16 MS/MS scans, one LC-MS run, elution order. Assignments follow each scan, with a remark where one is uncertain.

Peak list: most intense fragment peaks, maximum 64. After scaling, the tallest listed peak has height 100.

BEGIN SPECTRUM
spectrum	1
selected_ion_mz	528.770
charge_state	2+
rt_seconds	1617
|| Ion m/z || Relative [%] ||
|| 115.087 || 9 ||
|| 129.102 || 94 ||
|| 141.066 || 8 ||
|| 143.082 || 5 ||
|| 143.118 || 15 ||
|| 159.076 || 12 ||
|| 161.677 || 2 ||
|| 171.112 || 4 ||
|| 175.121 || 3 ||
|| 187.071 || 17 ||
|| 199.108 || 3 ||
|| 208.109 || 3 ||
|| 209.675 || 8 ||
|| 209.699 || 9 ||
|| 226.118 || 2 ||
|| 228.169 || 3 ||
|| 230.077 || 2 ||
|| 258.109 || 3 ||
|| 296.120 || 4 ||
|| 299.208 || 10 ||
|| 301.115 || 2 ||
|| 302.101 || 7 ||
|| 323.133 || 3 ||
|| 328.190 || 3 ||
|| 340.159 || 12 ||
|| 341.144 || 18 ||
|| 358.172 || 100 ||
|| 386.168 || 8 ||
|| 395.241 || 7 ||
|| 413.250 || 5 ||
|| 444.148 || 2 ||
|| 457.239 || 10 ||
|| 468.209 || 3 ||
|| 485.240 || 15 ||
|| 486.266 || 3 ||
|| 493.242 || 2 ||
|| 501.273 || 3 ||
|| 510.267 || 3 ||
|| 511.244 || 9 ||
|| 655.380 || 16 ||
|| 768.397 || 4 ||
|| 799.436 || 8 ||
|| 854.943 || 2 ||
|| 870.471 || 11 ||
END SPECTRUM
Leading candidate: unassigned

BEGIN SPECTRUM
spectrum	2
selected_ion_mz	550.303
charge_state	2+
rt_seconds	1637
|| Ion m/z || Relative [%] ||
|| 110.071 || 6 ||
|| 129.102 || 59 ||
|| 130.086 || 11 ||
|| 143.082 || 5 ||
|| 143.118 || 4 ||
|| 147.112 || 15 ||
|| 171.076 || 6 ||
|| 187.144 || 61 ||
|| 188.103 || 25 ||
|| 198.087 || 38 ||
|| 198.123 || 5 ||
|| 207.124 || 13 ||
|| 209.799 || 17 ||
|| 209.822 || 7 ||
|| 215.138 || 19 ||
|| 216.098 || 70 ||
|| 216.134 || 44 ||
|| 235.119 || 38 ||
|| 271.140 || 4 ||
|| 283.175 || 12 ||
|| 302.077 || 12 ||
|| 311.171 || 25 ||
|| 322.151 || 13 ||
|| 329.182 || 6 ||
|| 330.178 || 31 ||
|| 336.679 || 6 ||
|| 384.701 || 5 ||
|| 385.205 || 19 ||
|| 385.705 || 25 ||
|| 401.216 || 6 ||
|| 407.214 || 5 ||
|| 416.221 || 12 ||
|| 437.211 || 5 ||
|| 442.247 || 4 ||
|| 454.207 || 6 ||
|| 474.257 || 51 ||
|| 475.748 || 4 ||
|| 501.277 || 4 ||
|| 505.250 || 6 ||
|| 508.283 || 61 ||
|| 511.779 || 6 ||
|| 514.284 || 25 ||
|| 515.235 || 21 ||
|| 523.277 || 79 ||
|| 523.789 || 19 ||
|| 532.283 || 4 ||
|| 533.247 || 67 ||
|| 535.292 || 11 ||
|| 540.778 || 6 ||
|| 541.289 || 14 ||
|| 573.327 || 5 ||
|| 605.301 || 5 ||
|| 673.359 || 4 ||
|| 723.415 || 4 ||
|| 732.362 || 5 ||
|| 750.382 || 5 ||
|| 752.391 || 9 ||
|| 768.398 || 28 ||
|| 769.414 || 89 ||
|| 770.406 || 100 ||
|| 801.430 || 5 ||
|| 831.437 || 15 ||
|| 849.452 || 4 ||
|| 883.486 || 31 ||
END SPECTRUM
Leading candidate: unassigned

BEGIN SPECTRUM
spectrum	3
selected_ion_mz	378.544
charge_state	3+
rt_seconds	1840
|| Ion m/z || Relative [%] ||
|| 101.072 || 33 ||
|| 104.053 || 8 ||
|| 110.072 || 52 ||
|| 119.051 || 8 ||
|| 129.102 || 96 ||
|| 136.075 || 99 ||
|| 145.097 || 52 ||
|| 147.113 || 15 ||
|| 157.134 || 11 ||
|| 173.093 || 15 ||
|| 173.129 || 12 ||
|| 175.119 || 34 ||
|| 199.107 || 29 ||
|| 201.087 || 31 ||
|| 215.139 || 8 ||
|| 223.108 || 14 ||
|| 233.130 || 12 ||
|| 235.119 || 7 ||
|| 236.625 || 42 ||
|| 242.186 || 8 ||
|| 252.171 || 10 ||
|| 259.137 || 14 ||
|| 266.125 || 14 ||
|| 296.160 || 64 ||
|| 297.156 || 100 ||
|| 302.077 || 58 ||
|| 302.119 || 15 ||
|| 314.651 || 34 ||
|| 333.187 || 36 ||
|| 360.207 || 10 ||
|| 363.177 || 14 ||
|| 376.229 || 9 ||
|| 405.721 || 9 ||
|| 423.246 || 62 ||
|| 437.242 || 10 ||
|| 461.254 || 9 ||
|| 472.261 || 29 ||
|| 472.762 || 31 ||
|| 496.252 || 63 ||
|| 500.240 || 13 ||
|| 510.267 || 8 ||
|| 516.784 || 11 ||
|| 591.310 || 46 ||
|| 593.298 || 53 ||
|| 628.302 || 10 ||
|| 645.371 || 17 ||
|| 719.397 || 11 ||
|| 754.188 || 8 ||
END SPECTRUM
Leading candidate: TAELKSESIR (prob. 0.65)
What each peak is: 145.10 [a2] | 173.09 [b2] | 175.12 [y1] | 296.16 [y5^2] | 360.21 [y6^2] | 472.26 [y8-18^2] | 472.76 [y8-17^2] | 516.78 [y9^2] | 591.31 [y5] | 719.40 [y6]

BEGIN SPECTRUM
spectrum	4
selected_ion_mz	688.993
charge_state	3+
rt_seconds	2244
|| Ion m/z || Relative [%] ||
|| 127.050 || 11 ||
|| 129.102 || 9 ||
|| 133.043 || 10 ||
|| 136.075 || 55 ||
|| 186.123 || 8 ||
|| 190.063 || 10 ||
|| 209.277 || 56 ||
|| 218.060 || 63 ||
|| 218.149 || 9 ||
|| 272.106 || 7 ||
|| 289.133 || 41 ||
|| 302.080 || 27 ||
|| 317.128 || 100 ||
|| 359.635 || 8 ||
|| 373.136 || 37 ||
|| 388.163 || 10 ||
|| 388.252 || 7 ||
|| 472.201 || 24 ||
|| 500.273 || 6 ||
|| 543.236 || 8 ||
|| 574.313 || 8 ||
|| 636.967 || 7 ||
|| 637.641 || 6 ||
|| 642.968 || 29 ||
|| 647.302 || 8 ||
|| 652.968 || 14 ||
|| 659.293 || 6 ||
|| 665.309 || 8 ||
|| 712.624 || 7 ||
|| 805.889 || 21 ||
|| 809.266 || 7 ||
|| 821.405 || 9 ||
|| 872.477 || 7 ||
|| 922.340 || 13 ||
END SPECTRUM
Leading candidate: not identified

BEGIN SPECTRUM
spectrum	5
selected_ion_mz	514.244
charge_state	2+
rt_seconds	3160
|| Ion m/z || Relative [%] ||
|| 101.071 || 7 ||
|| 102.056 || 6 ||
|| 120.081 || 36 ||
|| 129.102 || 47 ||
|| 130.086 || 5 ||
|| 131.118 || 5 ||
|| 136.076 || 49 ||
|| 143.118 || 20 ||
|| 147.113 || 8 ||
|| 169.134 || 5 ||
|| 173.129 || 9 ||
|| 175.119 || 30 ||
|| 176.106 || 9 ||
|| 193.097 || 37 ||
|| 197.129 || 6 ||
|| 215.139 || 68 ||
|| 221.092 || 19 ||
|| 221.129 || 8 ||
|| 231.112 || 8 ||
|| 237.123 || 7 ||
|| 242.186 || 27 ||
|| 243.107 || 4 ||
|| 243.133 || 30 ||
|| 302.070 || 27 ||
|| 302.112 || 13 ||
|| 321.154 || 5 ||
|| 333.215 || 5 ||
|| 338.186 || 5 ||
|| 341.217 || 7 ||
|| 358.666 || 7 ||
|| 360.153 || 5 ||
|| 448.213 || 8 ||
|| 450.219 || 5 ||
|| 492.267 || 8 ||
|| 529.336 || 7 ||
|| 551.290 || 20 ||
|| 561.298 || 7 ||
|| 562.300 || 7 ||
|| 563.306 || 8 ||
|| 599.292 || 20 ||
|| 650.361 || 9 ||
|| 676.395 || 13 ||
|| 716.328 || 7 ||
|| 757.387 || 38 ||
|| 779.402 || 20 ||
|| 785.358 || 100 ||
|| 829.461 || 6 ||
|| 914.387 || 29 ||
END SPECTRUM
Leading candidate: LEGEFNYR (prob. 0.80)
What each peak is: 102.06 [E immonium] | 120.08 [F immonium] | 136.08 [Y immonium] | 175.12 [y1] | 215.14 [a2] | 243.13 [b2] | 321.15 [y2-17] | 338.19 [y2] | 599.29 [y4] | 785.36 [y6] | 914.39 [y7]

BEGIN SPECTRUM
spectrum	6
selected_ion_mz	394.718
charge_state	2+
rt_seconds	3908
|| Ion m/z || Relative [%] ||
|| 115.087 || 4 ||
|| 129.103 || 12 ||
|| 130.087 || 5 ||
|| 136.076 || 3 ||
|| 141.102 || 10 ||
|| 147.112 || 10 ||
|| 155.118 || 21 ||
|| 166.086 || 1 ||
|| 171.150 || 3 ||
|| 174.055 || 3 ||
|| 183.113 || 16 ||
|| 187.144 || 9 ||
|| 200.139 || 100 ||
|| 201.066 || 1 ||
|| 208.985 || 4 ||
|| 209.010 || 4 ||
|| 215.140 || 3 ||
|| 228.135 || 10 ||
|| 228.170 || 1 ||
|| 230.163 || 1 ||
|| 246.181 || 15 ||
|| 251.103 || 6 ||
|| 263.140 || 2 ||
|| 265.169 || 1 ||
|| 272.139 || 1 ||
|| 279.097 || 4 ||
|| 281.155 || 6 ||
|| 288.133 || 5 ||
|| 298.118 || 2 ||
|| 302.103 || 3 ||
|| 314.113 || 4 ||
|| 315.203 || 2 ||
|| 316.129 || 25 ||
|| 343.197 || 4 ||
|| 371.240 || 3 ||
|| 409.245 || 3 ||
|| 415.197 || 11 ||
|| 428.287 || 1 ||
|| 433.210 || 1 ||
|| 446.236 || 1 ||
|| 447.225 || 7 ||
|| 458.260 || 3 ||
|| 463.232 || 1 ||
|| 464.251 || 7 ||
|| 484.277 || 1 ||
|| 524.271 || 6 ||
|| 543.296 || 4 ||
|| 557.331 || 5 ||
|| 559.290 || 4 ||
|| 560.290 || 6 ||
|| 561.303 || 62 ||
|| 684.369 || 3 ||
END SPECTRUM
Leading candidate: not identified

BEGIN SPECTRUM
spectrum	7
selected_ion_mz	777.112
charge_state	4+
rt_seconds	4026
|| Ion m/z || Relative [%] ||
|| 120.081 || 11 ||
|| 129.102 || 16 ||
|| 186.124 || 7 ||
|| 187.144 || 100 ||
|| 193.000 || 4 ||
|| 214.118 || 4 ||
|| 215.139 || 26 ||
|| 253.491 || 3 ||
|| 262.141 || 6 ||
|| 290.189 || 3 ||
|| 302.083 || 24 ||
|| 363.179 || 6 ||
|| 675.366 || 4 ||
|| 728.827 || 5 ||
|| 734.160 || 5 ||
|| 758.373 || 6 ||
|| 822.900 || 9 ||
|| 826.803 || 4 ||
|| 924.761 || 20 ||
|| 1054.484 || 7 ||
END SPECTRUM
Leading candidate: no peptide assigned

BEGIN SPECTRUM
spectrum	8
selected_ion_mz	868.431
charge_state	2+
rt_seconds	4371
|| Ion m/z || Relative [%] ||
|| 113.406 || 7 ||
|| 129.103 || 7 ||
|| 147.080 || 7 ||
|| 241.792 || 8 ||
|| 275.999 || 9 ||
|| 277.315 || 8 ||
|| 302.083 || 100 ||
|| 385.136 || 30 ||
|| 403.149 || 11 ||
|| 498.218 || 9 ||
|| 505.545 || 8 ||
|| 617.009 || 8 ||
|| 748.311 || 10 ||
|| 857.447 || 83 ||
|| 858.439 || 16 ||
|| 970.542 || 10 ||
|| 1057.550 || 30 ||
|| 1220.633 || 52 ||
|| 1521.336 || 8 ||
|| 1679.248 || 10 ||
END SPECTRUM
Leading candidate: DGETIYSLPNNSLGQK (prob. 0.90)
From protein: Cell division protein DIVIC (BSQ49_02590, A0A3Q8CY48); Species: Liquorilactobacillus hordei; Residues the ladder does not order: D1-T4, P9-K16
What each peak is: 129.10 [y1-18] | 385.14 [b4-18] | 403.15 [b4] | 498.22 [b5-18] | 748.31 [b7-18] | 857.45 [y8] | 970.54 [y9] | 1057.55 [y10] | 1220.63 [y11]

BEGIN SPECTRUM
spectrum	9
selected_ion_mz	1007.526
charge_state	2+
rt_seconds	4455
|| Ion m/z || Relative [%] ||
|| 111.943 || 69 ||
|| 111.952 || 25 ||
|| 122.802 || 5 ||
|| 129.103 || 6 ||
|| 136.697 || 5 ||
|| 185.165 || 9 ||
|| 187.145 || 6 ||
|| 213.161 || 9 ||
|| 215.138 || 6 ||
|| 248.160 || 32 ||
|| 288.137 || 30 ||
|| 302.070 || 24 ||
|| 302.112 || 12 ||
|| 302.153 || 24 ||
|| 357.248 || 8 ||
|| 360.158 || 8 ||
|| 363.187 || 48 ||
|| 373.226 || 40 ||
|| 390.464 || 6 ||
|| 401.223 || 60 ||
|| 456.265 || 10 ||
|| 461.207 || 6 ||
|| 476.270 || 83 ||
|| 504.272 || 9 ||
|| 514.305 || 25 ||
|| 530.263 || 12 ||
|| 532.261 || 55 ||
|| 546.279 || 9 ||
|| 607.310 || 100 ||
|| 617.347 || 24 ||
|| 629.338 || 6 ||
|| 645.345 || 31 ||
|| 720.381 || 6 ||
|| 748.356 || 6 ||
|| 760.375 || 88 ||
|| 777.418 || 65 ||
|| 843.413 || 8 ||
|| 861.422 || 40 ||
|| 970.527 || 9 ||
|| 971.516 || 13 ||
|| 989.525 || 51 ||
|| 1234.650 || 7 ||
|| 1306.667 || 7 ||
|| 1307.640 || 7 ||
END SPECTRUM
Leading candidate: none found

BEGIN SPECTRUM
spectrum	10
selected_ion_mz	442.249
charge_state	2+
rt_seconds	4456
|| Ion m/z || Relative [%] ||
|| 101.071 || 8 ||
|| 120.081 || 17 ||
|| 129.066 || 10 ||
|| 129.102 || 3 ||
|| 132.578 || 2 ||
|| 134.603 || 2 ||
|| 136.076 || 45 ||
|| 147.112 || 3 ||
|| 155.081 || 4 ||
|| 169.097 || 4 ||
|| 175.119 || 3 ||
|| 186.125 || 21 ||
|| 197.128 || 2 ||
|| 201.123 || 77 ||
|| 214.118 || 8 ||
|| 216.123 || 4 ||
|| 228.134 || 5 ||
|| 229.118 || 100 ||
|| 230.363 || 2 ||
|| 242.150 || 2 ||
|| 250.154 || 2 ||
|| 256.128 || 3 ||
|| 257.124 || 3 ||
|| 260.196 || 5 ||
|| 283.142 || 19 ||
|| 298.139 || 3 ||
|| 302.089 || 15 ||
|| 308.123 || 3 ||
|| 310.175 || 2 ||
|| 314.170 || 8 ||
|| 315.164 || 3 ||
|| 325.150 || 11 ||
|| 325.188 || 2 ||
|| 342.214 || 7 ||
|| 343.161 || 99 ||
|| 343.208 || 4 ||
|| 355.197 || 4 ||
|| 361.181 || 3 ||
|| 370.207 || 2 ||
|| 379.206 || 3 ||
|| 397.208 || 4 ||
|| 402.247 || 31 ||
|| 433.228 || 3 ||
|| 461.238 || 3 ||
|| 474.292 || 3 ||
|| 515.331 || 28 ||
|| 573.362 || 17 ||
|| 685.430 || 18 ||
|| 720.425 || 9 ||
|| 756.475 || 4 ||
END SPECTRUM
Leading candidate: YFVDVIK (prob. 0.85)
From protein: LysR family transcriptional regulator (BSQ49_05580, A0A3S6QNX6); Species: Liquorilactobacillus hordei; Residues the ladder does not order: D4-V5
What each peak is: 120.08 [F immonium] | 129.10 [y1-18] | 136.08 [Y immonium] | 147.11 [y1] | 260.20 [y2] | 283.14 [a2] | 474.29 [y4] | 573.36 [y5] | 720.43 [y6]

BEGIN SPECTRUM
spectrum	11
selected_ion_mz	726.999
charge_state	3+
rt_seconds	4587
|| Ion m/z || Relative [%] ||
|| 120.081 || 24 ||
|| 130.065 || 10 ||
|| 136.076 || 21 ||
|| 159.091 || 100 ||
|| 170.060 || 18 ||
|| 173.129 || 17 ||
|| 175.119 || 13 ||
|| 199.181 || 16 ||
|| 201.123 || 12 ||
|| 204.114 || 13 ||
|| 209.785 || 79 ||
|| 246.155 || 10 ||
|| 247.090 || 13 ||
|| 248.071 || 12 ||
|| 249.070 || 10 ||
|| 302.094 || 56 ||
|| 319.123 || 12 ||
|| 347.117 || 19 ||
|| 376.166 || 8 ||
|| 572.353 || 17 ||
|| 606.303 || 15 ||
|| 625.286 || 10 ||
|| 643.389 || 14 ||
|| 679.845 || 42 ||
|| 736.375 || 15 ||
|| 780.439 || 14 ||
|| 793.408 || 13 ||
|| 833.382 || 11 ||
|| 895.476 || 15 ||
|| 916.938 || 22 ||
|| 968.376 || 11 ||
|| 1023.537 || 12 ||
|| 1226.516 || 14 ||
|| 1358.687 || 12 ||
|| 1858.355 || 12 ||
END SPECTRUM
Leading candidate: no confident match

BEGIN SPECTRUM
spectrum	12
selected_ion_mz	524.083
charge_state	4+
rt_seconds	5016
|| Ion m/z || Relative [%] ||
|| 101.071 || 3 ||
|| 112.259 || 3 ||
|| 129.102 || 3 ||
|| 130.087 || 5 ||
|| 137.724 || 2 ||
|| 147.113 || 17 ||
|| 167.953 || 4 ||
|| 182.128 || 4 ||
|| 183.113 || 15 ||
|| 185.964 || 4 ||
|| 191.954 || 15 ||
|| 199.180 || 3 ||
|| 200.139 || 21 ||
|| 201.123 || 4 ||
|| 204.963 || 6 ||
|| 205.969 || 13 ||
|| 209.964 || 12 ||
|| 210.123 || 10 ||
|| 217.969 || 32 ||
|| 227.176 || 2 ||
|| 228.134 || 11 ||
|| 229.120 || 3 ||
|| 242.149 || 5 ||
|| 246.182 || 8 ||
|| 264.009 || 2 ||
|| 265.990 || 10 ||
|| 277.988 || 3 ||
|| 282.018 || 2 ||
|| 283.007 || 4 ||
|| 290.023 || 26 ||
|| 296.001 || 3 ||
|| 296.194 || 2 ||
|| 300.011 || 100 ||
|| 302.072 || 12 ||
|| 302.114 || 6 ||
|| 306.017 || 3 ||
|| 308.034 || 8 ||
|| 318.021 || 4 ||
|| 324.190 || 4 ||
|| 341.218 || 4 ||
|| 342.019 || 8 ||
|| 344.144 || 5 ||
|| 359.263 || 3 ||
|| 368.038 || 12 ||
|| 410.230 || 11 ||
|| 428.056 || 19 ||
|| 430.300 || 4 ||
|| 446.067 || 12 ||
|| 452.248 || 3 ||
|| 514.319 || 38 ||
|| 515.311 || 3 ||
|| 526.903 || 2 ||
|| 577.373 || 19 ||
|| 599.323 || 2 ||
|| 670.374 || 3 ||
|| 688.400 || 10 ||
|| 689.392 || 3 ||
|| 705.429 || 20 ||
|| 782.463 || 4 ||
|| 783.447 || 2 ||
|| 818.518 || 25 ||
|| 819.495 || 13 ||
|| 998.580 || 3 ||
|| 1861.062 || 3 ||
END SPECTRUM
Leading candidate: no peptide assigned

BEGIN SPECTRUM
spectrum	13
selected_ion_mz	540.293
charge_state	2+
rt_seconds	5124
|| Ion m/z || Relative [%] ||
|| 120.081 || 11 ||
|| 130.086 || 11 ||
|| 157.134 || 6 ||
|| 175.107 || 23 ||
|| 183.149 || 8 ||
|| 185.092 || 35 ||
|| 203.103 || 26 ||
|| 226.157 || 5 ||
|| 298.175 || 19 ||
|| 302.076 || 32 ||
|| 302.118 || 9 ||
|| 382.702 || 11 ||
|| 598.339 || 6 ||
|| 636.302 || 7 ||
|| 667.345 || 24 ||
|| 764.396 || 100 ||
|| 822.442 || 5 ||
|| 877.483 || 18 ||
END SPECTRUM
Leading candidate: TTLPPFFEK (prob. 0.80)
What each peak is: 120.08 [F immonium] | 130.09 [y1-17] | 175.11 [a2] | 185.09 [b2-18] | 203.10 [b2] | 298.18 [b3-18] | 382.70 [y6^2] | 667.35 [y5] | 764.40 [y6] | 877.48 [y7]

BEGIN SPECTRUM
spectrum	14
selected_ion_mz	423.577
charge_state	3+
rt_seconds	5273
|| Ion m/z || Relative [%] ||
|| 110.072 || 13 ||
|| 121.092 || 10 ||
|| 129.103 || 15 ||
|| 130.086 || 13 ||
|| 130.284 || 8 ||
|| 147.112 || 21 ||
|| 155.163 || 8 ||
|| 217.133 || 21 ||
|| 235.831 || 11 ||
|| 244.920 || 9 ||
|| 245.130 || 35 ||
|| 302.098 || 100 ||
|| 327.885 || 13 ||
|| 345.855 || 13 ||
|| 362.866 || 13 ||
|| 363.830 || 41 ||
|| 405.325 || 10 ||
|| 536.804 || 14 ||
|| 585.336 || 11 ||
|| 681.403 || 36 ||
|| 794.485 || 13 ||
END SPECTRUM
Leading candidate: VPFMIHLNGLK (prob. 0.95)
Residues the ladder does not order: F3-M4, H6-L10
What each peak is: 110.07 [H immonium] | 129.10 [y1-18] | 130.09 [y1-17] | 147.11 [y1] | 536.80 [y9^2] | 585.34 [y10^2] | 681.40 [y6] | 794.49 [y7]

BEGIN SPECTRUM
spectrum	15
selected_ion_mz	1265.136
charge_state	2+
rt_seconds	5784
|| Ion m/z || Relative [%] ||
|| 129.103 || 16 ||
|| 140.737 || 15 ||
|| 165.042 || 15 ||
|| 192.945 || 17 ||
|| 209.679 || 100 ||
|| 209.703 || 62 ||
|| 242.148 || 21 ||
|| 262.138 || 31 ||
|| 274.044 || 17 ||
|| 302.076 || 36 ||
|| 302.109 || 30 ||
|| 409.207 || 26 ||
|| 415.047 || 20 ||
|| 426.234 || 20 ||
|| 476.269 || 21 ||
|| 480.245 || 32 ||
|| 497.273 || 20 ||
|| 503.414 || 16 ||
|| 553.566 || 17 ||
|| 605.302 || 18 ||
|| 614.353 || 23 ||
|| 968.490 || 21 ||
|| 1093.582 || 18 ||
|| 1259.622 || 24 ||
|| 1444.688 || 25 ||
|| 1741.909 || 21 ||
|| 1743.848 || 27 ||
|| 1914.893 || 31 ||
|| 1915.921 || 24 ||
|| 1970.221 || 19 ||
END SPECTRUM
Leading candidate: no peptide assigned

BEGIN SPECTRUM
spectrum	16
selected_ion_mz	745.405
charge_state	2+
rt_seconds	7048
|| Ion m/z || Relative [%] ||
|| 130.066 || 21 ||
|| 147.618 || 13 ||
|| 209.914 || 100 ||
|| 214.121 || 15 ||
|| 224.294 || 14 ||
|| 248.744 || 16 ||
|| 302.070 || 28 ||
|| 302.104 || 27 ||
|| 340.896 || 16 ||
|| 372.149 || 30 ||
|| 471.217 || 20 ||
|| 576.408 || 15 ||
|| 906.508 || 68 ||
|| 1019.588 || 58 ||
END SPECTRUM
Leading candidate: DAANVLGLTEFLAR (prob. 0.60)
What each peak is: 372.15 [b4] | 471.22 [b5] | 906.51 [y8] | 1019.59 [y9]

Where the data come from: Cultures TCA-precipitated, acetone washed, urea lysis with glass-bead disruption, DTT reduction, chloroacetamide alkylation, trypsin digestion, C18 desalting; nanoLC C18 120 min gradient on Q Exactive HF, data-dependent HCD, label-free. Recorded for this sample: organism: Liquorilactobacillus hordei; strain: TMW 1.1822; material: whole culture cells; treatment: none (single culture); time: 10 hour; medium: water kefir medium. Proteolysis was carried out with trypsin. Instrument = Q Exactive HF; fragmentation = HCD.